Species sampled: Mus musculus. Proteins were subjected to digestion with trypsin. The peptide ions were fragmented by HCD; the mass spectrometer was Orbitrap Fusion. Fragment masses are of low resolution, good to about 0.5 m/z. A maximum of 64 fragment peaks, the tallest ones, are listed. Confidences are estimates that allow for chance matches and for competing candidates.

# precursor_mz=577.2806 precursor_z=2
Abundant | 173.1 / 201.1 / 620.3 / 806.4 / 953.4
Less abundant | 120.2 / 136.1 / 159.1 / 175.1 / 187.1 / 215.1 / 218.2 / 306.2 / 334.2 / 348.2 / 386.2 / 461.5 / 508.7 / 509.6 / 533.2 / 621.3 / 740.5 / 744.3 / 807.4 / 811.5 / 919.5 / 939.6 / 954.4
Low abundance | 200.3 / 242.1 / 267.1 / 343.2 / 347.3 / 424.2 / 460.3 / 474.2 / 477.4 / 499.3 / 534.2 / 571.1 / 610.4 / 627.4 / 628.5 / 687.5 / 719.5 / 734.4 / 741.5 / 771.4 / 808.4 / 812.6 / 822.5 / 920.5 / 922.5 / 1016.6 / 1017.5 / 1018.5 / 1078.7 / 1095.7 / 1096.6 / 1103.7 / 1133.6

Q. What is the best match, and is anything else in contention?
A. SLFWSGEEAK, high

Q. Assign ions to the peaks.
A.
120.2	imm F
159.1	imm W
173.1	a2
201.1	b2
218.2	y2
267.1	y5++
347.3	y3
348.2	b3
477.4	y8++
533.2	y5
534.2	b4
620.3	y6
806.4	y7
953.4	y8
954.4	y8 13C

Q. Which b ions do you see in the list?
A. b2, b3 and b4.